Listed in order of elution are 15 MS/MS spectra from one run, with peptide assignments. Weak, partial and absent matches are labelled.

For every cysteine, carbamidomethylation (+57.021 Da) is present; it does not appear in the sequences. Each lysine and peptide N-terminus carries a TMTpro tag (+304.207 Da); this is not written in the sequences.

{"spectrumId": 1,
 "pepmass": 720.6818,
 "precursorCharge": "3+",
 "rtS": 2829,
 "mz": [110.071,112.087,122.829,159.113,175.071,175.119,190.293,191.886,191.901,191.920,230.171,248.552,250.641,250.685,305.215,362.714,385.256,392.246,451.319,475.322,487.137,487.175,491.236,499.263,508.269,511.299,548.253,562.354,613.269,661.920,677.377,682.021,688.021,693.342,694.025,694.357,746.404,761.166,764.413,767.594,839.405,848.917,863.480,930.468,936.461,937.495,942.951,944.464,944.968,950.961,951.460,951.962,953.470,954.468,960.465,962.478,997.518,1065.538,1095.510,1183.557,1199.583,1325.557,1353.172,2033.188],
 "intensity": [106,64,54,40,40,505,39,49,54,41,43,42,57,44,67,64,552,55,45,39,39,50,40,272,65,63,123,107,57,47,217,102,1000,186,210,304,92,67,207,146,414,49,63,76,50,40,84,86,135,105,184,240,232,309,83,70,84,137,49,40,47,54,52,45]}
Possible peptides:
1. SGLDSVSDSGEGRGS(+79.97)PLR, probability 95%
Theoretical neutral mass: 2159.0180 Da | Organism: Mus musculus | Measured neutral mass: 2159.024 Da | Specificity: one end was not made by the enzyme
Ion assignments: y(1) +R 175.119, y(3) +PL 385.256, y(10) 1095.510, y(10)^2+ 548.253, b(1) +S 392.246, b(3) +GL 562.354, b(4) +D 677.377, b(5) +S 764.413, b(6) +V 863.480, b(8) +SD 1065.538, y(5)-H3PO4 511.299, y(7)-H3PO4^2+ 362.714, y(10)-H3PO4 997.518, y(10)-H3PO4^2+ 499.263, y(12)-H3PO4 1199.583, y(14)-H3PO4^2+ 693.342, b(5)-H2O 746.404, b(15)-H3PO4^2+ 839.405, b(17)-H3PO4^2+ 944.464, precursor-H3PO4^3+ 688.021, Imm-R-NH3 112.087, intact tag 305.215, b(17)-H3PO4^2+ iso1 944.968

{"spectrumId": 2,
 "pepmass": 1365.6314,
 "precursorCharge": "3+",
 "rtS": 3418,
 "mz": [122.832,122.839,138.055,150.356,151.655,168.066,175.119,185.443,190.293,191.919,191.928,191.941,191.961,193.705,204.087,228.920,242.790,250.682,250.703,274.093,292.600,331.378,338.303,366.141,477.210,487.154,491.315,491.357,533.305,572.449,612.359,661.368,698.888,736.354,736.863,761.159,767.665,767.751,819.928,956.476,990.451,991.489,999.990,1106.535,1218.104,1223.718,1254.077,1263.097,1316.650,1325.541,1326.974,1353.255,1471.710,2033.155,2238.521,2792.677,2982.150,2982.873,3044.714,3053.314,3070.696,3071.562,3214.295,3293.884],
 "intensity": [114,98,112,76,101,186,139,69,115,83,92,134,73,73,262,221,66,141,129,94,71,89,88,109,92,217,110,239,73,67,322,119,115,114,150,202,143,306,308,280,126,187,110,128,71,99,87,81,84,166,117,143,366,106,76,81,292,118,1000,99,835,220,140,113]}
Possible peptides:
1. EIKEDGDQDASDSPNGSTS(+79.97)PPASQSNEQGSTLR selected as M+2, probability 50%
2. EIKEDGDQDASDSPN(+0.98)GS(+79.97)TSPPASQSNEQGSTLR selected as M+1, probability 30%
3. EIKEDGDQDASDSPNGS(+79.97)TSPPASQSNEQGSTLR selected as M+2, probability 5%
Organism: Mus musculus | Measured neutral mass: 4093.872 Da (M+2 peak)
Ion assignments for the first candidate: y(1) +R 175.119, y(5) 533.305, y(6) +Q 661.368, y(9) +SNE 991.489, y(14) 1471.710, y(14)^2+ 736.354, b(5) 1223.718, b(5)^2+ 612.359, b(9)^2+ 819.928, b(12)^2+ +ASD 956.476, b(13)^2+ +S 999.990

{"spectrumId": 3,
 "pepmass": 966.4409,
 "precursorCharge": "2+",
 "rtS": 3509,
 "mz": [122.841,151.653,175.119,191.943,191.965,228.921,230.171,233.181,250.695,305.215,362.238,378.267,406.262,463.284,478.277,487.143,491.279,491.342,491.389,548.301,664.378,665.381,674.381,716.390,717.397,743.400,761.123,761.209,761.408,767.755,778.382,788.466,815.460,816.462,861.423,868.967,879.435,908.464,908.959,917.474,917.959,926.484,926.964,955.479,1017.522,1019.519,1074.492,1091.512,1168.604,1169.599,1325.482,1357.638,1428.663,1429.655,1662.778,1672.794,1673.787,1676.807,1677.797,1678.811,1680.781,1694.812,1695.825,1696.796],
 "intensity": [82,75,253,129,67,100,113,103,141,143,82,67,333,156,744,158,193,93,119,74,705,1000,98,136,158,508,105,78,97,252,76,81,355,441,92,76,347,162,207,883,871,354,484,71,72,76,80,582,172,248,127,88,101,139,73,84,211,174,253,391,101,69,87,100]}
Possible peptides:
1. TGPNS(+79.97)PDTANDGFVR, probability 99%
Theoretical neutral mass: 1930.8747 Da | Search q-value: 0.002 | Measured neutral mass: 1930.867 Da | Specificity: one end was not made by the enzyme
Ion assignments: y(1) +R 175.119, y(4) +GFV 478.277, y(7) +AND 778.382, y(8) +T 879.435, y(10) +PD 1091.512, b(1) +T 406.262, b(2) +G 463.284, b(4) +PN 674.381, y(8)-H2O 861.423, y(10)-NH3 1074.492, y(14)-H3PO4 1428.663, b(5)-H3PO4 743.400, b(7)-H3PO4 955.479, a(1) 378.267, intact tag 305.215, y(14)-H3PO4 iso1 1429.655

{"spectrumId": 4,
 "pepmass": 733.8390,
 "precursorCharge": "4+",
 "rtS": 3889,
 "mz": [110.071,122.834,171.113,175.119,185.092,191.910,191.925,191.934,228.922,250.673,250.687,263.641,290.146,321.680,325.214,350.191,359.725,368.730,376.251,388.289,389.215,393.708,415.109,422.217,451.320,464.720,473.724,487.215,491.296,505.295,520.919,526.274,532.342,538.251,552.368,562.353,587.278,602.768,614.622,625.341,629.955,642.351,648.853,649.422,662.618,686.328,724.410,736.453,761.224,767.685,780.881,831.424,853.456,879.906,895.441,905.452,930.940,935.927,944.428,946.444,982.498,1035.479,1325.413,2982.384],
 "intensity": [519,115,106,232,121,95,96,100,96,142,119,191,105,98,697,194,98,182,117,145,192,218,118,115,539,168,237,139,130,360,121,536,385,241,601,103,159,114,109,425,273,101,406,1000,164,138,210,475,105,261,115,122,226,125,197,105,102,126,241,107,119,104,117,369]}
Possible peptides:
1. AEHGSGLTRT(+79.97)PS(+79.97)S(+79.97)EEISPTK, probability 85%
2. AEHGSGLT(+79.97)RTPS(+79.97)S(+79.97)EEISPTK, probability 10%
Theoretical neutral mass: 2931.3315 Da | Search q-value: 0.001 | Organism: Mus musculus | Measured neutral mass: 2931.327 Da
Ion assignments for the first candidate: y(1) +K 451.320, y(2) +T 552.368, y(3) +P 649.422, y(3)^2+ 325.214, y(4) +S 736.453, y(4)^2+ 368.730, b(1) +A 376.251, b(2) +E 505.295, b(3) +H 642.351, b(3)^2+ 321.680, b(4)^2+ +G 350.191, b(5)^2+ +S 393.708, b(6)^2+ +G 422.217, y(4)-H2O^2+ 359.725, b(10)-H3PO4^2+ 648.853, b(12)-H3PO4^2+ 780.881, int. GL 171.113, int. SP 185.092, Imm-H 110.071

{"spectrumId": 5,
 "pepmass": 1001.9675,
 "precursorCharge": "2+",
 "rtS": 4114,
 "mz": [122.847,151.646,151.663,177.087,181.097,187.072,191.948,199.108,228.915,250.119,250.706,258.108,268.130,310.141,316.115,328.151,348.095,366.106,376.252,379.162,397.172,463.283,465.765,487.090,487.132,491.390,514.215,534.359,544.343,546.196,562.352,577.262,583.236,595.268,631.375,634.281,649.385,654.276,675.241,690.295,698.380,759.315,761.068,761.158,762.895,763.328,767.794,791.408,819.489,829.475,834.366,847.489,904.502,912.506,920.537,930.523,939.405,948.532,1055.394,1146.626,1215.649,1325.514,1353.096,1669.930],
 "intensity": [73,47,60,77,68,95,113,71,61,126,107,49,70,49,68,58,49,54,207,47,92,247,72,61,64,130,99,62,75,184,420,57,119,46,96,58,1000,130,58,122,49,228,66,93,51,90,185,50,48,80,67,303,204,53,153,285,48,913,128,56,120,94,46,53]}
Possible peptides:
1. ASVSPTTPTS(+79.97)PTEGEAS, probability 98%
Theoretical neutral mass: 2001.9105 Da | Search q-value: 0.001 | Organism: Mus musculus | Measured neutral mass: 2001.920 Da | Specificity: one end was not made by the enzyme
Ion assignments: y(2) +AS 177.087, y(7) 690.295, y(10) +PTS(+79.97) 1055.394, b(1) +A 376.252, b(2) +S 463.283, b(3) +V 562.352, b(4) +S 649.385, b(6) +PT 847.489, b(7) +T 948.532, b(9) +PT 1146.626, y(8)-H3PO4 759.315, b(3)-H2O 544.343, b(4)-H2O 631.375, b(6)-H2O 829.475, b(7)-H2O 930.523, b(10)-H3PO4 1215.649, a(3) 534.359, a(6) 819.489, a(7) 920.537, int. PT-H2O 181.097, int. EG 187.072, int. PT 199.108, int. GEA 258.108, int. PTE-H2O 310.141, int. EGE 316.115, int. PTE 328.151, int. PTS(+79.97)-H2O 348.095, int. PTS(+79.97) 366.106, int. PTEGE 514.215

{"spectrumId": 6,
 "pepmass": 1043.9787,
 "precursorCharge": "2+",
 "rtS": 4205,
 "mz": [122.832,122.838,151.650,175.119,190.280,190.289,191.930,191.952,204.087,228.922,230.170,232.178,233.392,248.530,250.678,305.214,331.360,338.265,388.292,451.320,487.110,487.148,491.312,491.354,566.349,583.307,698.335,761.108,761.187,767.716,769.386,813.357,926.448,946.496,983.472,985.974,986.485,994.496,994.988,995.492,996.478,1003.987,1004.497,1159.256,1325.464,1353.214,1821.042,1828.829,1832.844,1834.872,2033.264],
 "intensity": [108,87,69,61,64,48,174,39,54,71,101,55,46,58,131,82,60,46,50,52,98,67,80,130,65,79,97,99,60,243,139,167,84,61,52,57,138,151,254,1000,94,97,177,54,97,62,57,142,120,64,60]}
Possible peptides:
1. YDDDIS(+79.97)PSEDKD, probability 75%
Measured neutral mass: 2085.943 Da
Ion assignments: y(2) +KD 566.349, y(6) 994.496, b(2) +YD 583.307, b(3) +D 698.335, b(4) +D 813.357, b(5) +I 926.448, precursor-H3PO4^2+ 994.988, intact tag 305.214

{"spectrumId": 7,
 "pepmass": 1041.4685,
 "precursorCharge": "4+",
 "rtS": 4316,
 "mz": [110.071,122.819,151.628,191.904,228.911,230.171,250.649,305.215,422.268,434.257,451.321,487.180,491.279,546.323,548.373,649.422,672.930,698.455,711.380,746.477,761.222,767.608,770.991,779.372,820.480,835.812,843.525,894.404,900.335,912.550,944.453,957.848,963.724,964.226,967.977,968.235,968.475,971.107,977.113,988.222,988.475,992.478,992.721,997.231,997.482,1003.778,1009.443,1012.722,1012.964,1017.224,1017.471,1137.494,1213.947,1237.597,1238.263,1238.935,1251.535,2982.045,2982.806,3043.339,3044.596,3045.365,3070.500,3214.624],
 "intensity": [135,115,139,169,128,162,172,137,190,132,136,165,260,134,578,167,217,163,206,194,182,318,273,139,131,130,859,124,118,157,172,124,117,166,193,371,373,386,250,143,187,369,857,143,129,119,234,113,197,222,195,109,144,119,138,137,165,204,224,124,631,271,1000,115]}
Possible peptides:
1. EESEDDQNHS(+79.97)DEDNTEVS(+79.97)PVKS(+79.97)PPTPK, probability 90%
2. EESEDDQNHS(+79.97)DEDNT(+79.97)EVSPVKS(+79.97)PPTPK, probability 10%
Theoretical neutral mass: 4161.8164 Da | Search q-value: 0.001 | Organism: Mus musculus | Measured neutral mass: 4161.845 Da
Ion assignments for the first candidate: y(1) +K 451.321, y(2) +P 548.373, y(3) +T 649.422, y(4) +P 746.477, y(5) +P 843.525, y(5)^2+ 422.268, b(1) +E 434.257, b(4) +ESE 779.372, b(5) +D 894.404, b(7) +DQ 1137.494, b(8) +N 1251.535, b(11)^2+ +HS(+79.97)D 835.812, b(12)^2+ +E 900.335, b(13)^2+ +D 957.848, y(6)-H3PO4 912.550, y(7)-H3PO4^2+ 672.930, y(9)-H3PO4^2+ 770.991, Imm-H 110.071, intact tag 305.215

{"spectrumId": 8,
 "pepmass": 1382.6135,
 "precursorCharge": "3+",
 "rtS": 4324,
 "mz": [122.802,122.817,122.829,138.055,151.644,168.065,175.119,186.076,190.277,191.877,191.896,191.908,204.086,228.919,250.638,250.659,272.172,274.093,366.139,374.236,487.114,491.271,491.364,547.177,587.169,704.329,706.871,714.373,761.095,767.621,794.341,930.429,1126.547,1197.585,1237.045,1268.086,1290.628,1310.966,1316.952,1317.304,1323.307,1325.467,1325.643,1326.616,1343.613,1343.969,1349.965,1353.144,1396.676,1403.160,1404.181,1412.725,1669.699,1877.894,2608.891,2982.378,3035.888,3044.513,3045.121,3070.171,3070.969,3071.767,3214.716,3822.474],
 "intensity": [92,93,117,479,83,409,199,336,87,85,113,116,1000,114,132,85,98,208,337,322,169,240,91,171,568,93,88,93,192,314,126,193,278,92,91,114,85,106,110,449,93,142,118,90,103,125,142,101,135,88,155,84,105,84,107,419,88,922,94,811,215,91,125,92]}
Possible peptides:
1. S(+79.97)PSSS(+79.97)PSSSAPEPQHSEHNLAAVAQAPVPEATGGAGDR selected as M+1, probability 25%
2. S(+79.97)PSS(+79.97)SPSSSAPEPQHSEHNLAAVAQAPVPEATGGAGDR selected as M+1, probability 5%
3. S(+79.97)PSSSPSSS(+79.97)APEPQHSEHNLAAVAQAPVPEATGGAGDR selected as M+1, probability 5%
Measured neutral mass: 4144.819 Da (M+1 peak)
Ion assignments for the first candidate: y(1) +R 175.119, y(8) 704.329, y(10) +PE 930.429, y(12) +PV 1126.547, y(13) +A 1197.585, y(14) +Q 1325.643, y(15) +A 1396.676, y(26)^2+ 1290.628

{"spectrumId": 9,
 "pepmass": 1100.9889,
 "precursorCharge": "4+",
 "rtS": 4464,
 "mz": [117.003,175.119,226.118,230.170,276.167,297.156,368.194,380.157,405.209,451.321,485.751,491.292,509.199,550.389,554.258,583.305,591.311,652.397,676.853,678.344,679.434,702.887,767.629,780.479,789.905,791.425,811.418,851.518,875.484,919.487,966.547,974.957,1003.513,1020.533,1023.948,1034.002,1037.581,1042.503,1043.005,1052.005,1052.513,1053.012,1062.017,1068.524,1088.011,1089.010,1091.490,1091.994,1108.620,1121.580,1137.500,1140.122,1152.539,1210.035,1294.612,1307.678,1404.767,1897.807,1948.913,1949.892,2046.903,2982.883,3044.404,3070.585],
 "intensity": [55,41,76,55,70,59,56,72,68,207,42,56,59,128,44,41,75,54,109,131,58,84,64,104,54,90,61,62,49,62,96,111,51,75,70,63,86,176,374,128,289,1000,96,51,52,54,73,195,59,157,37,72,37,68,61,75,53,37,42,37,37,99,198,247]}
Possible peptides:
1. TESVSEASTRPEGES(+79.97)DPEGADSSCNESVTTQLSSVETR selected as M+1, probability 70%
2. TESVSEASTRPEGES(+79.97)DPEGADSSCN(+0.98)ESVTTQLSSVETR, probability 10%
3. TESVS(+79.97)EASTRPEGESDPEGADSSCNESVTTQLSSVETR selected as M+1, probability 5%
Measured neutral mass: 4399.926 Da (M+1 peak)
Ion assignments for the first candidate: y(1) +R 175.119, y(2) +T 276.167, y(3) +E 405.209, y(5) +SV 591.311, y(6) +S 678.344, y(7) +L 791.425, y(8) +Q 919.487, y(9) +T 1020.533, y(10) +T 1121.580, y(12) +SV 1307.678, b(10)^2+ 676.853, b(12)^2+ +PE 789.905, b(16) 2046.903, b(16)^2+ 1023.948, y(9)-NH3 1003.513, b(16)-H3PO4 1948.913, b(16)-H3PO4^2+ 974.957, b(18)-H3PO4^2+ 1088.011

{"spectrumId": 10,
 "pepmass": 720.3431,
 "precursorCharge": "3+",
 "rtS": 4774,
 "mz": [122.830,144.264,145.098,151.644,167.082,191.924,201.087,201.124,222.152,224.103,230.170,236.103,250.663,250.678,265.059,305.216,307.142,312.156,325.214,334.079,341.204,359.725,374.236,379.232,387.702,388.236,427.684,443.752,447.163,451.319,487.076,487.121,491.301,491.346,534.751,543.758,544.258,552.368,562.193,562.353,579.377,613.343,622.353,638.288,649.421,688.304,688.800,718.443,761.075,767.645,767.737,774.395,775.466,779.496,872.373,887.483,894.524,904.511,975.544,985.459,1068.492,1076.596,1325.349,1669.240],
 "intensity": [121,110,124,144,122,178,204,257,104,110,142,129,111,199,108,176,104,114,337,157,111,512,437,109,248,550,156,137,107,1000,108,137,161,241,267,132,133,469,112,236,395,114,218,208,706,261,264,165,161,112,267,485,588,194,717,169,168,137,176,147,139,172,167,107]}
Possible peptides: unknown
Measured neutral mass: 2158.007 Da

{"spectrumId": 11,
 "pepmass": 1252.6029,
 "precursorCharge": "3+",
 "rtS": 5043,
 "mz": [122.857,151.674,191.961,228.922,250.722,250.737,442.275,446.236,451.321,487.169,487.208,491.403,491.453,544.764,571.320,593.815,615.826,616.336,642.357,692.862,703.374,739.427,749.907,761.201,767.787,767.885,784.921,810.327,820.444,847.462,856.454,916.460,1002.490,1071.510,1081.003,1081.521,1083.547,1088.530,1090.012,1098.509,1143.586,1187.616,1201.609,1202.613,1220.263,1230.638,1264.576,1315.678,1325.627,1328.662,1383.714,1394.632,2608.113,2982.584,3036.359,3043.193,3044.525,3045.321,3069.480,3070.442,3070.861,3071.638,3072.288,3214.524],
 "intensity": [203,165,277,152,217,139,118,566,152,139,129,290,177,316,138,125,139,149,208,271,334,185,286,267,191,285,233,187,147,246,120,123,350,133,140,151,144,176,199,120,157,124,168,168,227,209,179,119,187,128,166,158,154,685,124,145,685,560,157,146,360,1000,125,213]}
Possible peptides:
1. REQEPGAGTPGIAAAEQQS(+79.97)VEFDSPDSGLPSSR selected as M+1, probability 40%
2. REQEPGAGTPGIAAAEQQ(+0.98)S(+79.97)VEFDSPDSGLPSSR, probability 25%
3. REQEPGAGTPGIAAAEQ(+0.98)QS(+79.97)VEFDSPDSGLPSSR, probability 20%
Organism: Mus musculus | Measured neutral mass: 3754.787 Da (M+1 peak)
Ion assignments for the first candidate: y(4) 446.236, y(6) +GL 616.336, y(7) +S 703.374, y(10) +SPD 1002.490, y(12) +FD 1264.576, b(4) 847.462, b(9) 1230.638, b(9)^2+ 615.826, b(11)^2+ +PG 692.862, b(13)^2+ +IA 784.921, b(14)^2+ +A 820.444

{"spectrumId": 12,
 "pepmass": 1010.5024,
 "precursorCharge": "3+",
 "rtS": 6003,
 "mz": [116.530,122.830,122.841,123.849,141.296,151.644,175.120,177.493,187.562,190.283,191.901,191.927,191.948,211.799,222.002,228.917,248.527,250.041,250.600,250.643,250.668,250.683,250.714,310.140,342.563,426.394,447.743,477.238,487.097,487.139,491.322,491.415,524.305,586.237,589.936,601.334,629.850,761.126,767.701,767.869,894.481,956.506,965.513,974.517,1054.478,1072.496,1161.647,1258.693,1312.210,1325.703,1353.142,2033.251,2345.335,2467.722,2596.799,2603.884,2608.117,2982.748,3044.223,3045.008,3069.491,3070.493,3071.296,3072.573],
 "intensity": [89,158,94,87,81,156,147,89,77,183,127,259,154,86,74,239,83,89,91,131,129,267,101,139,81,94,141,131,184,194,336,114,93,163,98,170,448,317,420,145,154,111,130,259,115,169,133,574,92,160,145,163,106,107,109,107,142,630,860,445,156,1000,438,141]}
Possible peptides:
1. IS(+79.97)EETQPETEELPPVAHGVPITDR selected as M+1, probability 65%
2. ISEET(+79.97)QPETEELPPVAHGVPITDR selected as M+1, probability 25%
Organism: Mus musculus | Measured neutral mass: 3028.485 Da (M+1 peak)
Ion assignments for the first candidate: y(1) +R 175.120, y(5) 601.334, y(8) +HGV 894.481, y(8)^2+ 447.743, y(9) +A 965.513, y(11) +PV 1161.647, y(12) +P 1258.693, y(12)^2+ 629.850, b(6) 1072.496, b(6)-H3PO4 974.517, b(6)-H2O 1054.478

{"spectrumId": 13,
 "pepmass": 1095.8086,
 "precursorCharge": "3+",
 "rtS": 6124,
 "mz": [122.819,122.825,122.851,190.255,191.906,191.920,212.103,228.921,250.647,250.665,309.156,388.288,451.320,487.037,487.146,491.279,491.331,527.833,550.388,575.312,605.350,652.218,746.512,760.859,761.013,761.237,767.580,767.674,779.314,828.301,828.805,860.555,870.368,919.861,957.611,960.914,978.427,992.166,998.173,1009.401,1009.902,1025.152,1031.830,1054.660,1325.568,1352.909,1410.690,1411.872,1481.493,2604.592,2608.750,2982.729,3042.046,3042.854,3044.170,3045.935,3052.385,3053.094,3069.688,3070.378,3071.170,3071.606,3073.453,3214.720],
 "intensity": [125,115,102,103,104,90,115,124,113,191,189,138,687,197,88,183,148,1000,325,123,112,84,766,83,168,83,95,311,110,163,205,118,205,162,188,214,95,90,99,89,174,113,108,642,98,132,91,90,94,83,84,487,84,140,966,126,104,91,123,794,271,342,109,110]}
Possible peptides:
1. SNS(+79.97)QCDS(+79.97)HDEEIS(+79.97)PTPPNPVVK, probability 45%
2. SNS(+79.97)QCDS(+79.97)HDEEISPT(+79.97)PPNPVVK, probability 20%
3. S(+79.97)NSQCDS(+79.97)HDEEIS(+79.97)PTPPNPVVK, probability 15%
4. S(+79.97)NSQCDS(+79.97)HDEEISPT(+79.97)PPNPVVK, probability 5%
Organism: Mus musculus | Measured neutral mass: 3284.404 Da
Ion assignments for the first candidate: y(1) +K 451.320, y(2) +V 550.388, y(4) +PV 746.512, y(5) +N 860.555, y(6) +P 957.611, y(7) +P 1054.660, y(7)^2+ 527.833, b(3)-H3PO4 575.312, b(6)-H3PO4 978.427, b(11)-H3PO4^2+ 828.301, int. PPN 309.156, b(11)-H3PO4^2+ iso1 828.805

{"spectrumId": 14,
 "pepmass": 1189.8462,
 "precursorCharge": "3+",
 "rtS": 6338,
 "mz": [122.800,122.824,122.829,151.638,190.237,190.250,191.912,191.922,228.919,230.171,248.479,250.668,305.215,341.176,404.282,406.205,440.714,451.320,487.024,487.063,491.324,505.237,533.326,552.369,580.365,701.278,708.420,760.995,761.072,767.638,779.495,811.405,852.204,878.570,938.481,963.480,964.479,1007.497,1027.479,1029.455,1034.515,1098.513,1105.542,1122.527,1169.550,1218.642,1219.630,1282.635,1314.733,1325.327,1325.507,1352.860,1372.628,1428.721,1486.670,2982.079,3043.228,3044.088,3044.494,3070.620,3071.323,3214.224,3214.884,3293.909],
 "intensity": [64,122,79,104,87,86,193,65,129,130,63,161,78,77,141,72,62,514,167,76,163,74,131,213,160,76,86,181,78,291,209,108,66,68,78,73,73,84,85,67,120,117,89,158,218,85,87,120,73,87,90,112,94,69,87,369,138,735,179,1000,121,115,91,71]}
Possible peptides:
1. VEM(+15.99)MSEAALNGNGEDLNSYDS(+79.97)DDQEK selected as M+2, probability 80%
2. VEM(+15.99)MSEAALNGN(+0.98)GEDLNS(+79.97)YDSDDQEK selected as M+1, probability 5%
3. VEM(+15.99)MSEAALN(+0.98)GNGEDLNS(+79.97)YDSDDQEK selected as M+1, probability 5%
Organism: Mus musculus | Measured neutral mass: 3566.517 Da (M+2 peak)
Ion assignments for the first candidate: y(1) +K 451.320, y(2) +E 580.365, y(3) +Q 708.420, y(5) +DD 938.481, b(1) +V 404.282, b(2) +E 533.326, b(4) +M(+15.99)M 811.405, b(6) +SE 1027.479, b(7) +A 1098.513, b(8) +A 1169.550, b(9) +L 1282.635, y(6)-H3PO4 1007.497, y(7)-H3PO4 1122.527, y(9)-H3PO4 1372.628, y(10)-H3PO4 1486.670, b(6)-CH4SO 963.480, b(7)-CH4SO 1034.515, b(9)-CH4SO 1218.642, intact tag 305.215, b(6)-CH4SO iso1 964.479

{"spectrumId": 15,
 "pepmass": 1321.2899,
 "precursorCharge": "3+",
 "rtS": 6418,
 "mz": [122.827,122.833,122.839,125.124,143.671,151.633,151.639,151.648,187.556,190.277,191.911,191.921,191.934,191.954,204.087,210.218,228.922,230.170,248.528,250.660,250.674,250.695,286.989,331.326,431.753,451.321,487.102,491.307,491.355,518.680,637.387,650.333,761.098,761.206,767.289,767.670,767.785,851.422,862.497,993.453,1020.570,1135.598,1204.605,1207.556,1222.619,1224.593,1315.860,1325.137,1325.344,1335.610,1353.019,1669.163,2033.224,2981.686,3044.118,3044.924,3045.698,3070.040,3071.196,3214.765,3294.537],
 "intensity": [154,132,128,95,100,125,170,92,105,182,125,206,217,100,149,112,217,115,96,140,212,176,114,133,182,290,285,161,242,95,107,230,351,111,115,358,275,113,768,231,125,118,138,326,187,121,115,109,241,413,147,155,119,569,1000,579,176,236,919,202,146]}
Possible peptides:
1. EESPMDVDQPS(+79.97)PSAQDTQSIVISDGTPQGEK selected as M+1, probability 45%
2. EESPMDVDQPSPSAQDTQS(+79.97)IVISDGTPQGEK selected as M+1, probability 10%
3. EESPMDVDQPSPS(+79.97)AQDTQSIVISDGTPQGEK selected as M+1, probability 10%
4. EESPMDVDQPSPSAQDTQSIVIS(+79.97)DGTPQGEK selected as M+1, probability 10%
Measured neutral mass: 3960.848 Da (M+1 peak)
Ion assignments for the first candidate: y(1) +K 451.321, y(3) +GE 637.387, y(5) +PQ 862.497, y(5)^2+ 431.753, y(7) +GT 1020.570, y(8) +D 1135.598, y(9) +S 1222.619, b(3) +EES 650.333, b(6) +PMD 993.453, b(8) +VD 1207.556, b(9) +Q 1335.610, y(9)-H2O 1204.605, y(28)-NH3 3294.537

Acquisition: This sample is of Mus musculus origin. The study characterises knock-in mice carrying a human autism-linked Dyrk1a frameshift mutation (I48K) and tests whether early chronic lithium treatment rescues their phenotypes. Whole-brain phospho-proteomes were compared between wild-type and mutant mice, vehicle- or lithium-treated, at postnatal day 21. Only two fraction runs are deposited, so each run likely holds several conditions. Conditions of this sample: material: whole brain; time: postnatal day 21; extract: phosphopeptide immunoaffinity enrichment. Enzyme: trypsin. The spectra come from Orbitrap Fusion, and fragmentation was by HCD.